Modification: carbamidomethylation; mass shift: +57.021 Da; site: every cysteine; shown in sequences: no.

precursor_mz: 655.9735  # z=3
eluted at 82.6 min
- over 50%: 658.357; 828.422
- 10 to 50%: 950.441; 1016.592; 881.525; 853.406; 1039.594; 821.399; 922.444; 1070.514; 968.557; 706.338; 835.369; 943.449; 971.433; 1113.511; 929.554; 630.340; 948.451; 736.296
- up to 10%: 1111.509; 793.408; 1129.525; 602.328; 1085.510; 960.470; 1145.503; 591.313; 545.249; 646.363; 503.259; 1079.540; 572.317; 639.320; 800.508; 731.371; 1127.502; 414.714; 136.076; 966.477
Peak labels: y(5) at 591.313 | y(6) at 706.338 | y(7) at 853.406 | y(9) at 1145.503 | b(4) at 545.249 | b(6) at 821.399 | b(7) at 950.441 | b(8) at 1113.511 | y(9)-H2O at 1127.502 | a(6) at 793.408 | a(7) at 922.444 | a(8) at 1085.510 | Imm-Y at 136.076
Candidate: VRECLYEYFDSNDKK
Confidence: fairly confident, 90%
Elemental formula: C86H128N22O29S | Bonds covered: 6 of 14 | Measured neutral mass: 1964.899 Da
Probably mixed in: VTYLVMDEADR, 2+, precursor 656.31. Ions: y(6) at 736.296 | y(7) at 835.369 | y(8) at 948.451 | y(9) at 1111.509

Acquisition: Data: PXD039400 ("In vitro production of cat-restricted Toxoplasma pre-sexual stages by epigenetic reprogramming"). Species listed for the study: Homo sapiens and Toxoplasma gondii RH. Sample details: strain: RH AP2XII-1 mAID / AP2XI-2 mAID; material: infected human foreskin fibroblast cells; genotype: AP2XII-1 and AP2XI-2 conditional double knockdown (auxin-inducible degron); treatment: indole-3-acetic acid (AP2 depletion); time: 48 h; medium: DMEM with 10% fetal bovine serum. Enzyme used for proteolysis: trypsin. Instrument used: Q Exactive HF.